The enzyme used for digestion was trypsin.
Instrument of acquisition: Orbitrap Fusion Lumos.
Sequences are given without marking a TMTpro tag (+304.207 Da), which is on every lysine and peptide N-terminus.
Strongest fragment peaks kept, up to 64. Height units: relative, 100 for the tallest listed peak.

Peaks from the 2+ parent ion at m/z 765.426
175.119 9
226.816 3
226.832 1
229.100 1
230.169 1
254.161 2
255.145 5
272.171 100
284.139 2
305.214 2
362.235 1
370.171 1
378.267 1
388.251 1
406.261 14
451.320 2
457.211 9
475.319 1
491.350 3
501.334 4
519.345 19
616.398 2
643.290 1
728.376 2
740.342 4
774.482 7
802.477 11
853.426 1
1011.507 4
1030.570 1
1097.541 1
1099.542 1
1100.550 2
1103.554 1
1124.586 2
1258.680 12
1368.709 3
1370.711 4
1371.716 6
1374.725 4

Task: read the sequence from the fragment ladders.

The 2+ precursor at m/z 765.426 corresponds to a neutral mass of 1528.837 Da.

Beginning at water plus a proton (19.018), read the y ions from the C-terminus:
y1 175.119: +156.101 = R
y2 272.171: +97.052 = P
y 728.376: +456.205 = a gap, left open
y 1011.507: +283.131 = possibly P + W
y 1124.586: +113.079 = L/I
Last y ion to whole peptide (MH+): 405.26 = T with the terminal +304.21

With a proton (1.007) as the starting point, the b ladder from the N-terminus reads:
b1 406.261: +405.254 = T with the terminal +304.21
b2 519.345: +113.084 = L/I
b3 616.398: +97.053 = P
b4 802.477: +186.079 = W
b6 1030.570: +228.093 = possibly D + L/I, or E + V, or M + P, or N + N
b8 1258.680: +228.110 = possibly D + L/I, or E + V, or M + P
From the end of the b ladder to the whole peptide (MH+, less water): 253.15 = possibly P + R

From these steps alone: TLPW<228.093><228.110>PR. L = Leu or Ile.

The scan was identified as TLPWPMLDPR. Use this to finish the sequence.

PM weighs 228.093, for the gap of 228.093.
LD weighs 228.111, for the gap of 228.110.
Its calculated mass is 1528.840 Da, and the precursor gives 1528.837.

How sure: near certain, 99%
Marked peaks:
y1	175.119
y2	272.171
y6	728.376
y8	1011.507
y9	1124.586
b1	406.261
b2	519.345
b3	616.398
b4	802.477
b6	1030.570
b8	1258.680
y2-18	254.161
y2-17	255.145
y3-17	370.171
b2-18	501.334
a1	378.267
a2	491.350
a4	774.482
int(PM)	229.100
int(PW)	284.139
int(PMLD)	457.211
int(PWPMLD)	740.342
cleaved tag	305.214